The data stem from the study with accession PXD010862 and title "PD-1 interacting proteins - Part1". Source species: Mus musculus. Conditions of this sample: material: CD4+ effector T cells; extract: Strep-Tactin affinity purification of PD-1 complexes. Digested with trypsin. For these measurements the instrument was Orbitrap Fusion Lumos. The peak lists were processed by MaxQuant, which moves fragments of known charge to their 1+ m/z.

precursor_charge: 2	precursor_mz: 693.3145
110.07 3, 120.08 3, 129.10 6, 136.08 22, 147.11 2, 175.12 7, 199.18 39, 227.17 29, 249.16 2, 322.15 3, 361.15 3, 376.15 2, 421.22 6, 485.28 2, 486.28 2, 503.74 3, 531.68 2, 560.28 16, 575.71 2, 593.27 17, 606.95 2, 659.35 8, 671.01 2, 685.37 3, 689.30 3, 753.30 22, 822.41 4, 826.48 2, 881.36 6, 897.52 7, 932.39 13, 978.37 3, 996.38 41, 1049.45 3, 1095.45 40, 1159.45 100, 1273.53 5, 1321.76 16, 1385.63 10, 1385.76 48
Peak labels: 175.12 (y1 +R), 322.15 (y2 +M[Oxidation]), 421.22 (y3 +V), 593.27 (y5 +GD), 753.30 (y6 +C[Carbamidomethyl]), 881.36 (y7 +Q), 996.38 (y8 +S[Formyl]), 1159.45 (y9 +Y), 227.17 (b2 +IL), 689.30 (y6-CH4SO), 932.39 (y8-CH4SO), 978.37 (y8-H2O), 1095.45 (y9-CH4SO), 199.18 (a2), 136.08 (immonium Y)
Peptide call: ILYS[Formyl]QC[Carbamidomethyl]GDVM[Oxidation]R (confidence 0.90)
Mass error: +2.1 ppm | Share of listed intensity explained: 69% | Cleavages seen: 8 of 10 | Species: Mus musculus | Residues the ladder does not order: G7-D8